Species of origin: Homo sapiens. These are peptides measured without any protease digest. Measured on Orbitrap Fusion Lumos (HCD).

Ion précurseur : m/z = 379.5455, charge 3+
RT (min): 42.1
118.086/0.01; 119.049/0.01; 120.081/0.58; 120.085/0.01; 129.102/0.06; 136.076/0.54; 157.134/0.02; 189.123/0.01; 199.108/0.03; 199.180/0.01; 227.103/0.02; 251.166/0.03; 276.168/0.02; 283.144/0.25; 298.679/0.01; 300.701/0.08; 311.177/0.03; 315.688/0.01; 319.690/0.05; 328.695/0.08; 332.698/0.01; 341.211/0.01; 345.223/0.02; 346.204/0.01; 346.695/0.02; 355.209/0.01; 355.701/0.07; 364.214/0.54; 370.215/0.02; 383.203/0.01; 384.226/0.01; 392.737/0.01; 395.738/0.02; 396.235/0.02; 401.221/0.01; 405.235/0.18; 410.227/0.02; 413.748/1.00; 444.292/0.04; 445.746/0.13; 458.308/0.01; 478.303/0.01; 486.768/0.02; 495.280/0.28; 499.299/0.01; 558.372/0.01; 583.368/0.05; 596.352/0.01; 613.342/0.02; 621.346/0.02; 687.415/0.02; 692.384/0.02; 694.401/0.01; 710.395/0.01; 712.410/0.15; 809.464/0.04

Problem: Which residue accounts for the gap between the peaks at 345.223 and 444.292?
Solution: The gap amounts to 99.069; the matching residue is valine (V) at residue mass 99.068.

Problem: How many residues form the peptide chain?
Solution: 9 amino acid residues.

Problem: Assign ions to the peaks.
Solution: 118.086 y1, 189.123 y2, 345.223 y3, 444.292 y4, 300.701 y5^2, 413.748 y7^2, 276.168 y7^3, 495.280 y8^2, 583.368 y5-NH3, 712.410 y6-NH3, 809.464 y7-NH3, 405.235 y7-NH3^2, 486.768 y8-NH3^2, 283.144 a2, 199.108 int(PE-CO), 227.103 int(PE), 383.203 int(PER), 120.081 immonium F, 136.076 immonium Y

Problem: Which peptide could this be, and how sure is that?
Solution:
#1 FYPERVRAV - 99%